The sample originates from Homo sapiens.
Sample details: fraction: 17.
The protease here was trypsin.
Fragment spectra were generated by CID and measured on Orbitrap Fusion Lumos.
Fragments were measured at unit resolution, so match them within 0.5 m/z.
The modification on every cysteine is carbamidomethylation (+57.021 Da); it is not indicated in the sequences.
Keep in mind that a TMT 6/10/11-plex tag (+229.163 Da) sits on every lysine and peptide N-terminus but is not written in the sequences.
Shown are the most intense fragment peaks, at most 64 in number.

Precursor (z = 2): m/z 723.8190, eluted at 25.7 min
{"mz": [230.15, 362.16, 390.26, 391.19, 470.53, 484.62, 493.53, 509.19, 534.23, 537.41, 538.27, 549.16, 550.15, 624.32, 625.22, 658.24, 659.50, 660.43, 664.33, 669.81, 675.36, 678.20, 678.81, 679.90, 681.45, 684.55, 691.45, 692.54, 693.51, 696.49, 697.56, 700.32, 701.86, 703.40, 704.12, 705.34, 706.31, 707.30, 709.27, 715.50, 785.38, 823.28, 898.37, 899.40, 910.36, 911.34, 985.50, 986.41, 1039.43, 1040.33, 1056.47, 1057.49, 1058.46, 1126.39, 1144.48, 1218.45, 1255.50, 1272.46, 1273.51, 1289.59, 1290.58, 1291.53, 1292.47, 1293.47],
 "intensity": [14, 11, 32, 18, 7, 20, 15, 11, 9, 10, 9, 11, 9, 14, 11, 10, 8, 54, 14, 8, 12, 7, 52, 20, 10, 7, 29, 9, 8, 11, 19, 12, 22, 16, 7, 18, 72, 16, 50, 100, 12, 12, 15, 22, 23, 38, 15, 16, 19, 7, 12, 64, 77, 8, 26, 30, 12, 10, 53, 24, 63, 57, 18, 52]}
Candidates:
1) CFSCNSASER - 99%
Calculated mass: 1445.6230 Da
Mass error: +0.3 ppm
Share of listed intensity explained: 19%
Cleavages seen: 7 of 9
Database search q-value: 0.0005
From protein: Ras GTPase-activating protein nGAP (RASAL2, Q9UJF2)
Residues: 137-146
Stretches of unproven order: C4-N5, S8-E9
Fragment assignments: 362.16: a1; 390.26: b1; 509.19: a2; 537.41: b2; 549.16: y5; 624.32: b3; 823.28: y7; 898.37: b5; 910.36: y8; 985.50: b6; 1039.43: b7-NH3 or y9-H2O; 1056.47: b7; 1057.49: y9; 1126.39: b8-NH3; 1255.50: b9-NH3; 1272.46: b9